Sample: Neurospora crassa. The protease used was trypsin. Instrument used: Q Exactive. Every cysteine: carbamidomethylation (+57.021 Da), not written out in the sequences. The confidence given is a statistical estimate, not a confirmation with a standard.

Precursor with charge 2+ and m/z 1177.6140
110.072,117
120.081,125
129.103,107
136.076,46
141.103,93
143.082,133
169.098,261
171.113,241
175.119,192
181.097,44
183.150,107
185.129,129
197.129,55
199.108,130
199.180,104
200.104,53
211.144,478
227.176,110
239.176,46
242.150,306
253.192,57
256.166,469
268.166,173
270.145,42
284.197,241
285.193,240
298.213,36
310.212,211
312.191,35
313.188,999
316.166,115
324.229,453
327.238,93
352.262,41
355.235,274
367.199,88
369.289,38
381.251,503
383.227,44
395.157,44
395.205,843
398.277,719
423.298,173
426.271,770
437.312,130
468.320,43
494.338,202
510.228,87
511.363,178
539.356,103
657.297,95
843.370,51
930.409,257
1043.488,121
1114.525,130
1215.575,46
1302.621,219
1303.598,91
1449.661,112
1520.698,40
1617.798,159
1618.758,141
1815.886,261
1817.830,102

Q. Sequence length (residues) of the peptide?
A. Peptide length = 22 residues.

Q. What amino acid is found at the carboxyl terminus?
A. That is arginine (R).

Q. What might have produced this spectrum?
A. AALLGLPTPAFSTALSWFDGYR
Assignment confidence: 0.99

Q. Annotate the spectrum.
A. 395.205 is y3 | 426.271 is b5 | 398.277 is a5 | 381.251 is int(LGLP) | 256.166 is b3 | 355.235 is int(ALLG) | 1815.886 is y16 | 930.409 is y7 | 284.197 is int(LLG) | 1302.621 is y11 | 175.119 is y1 | 511.363 is a6 | 268.166 is int(GLP) | 1617.798 is y14 | 143.082 is b2 | 1114.525 is y9 | 120.081 is immonium F | 1043.488 is y8 | 316.166 is int(PAF) | 1449.661 is y12 | 539.356 is b6 | 657.297 is y5 | 367.199 is int(PTPA) | 510.228 is y4 | 843.370 is y6 | 136.076 is immonium Y | 1215.575 is y10 | 270.145 is int(TPA) | 1520.698 is y13 | 298.213 is int(ALL) | 312.191 is int(LPT)

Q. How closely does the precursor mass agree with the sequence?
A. Calculated m/z 1177.6126 implies an error of +1.2 ppm.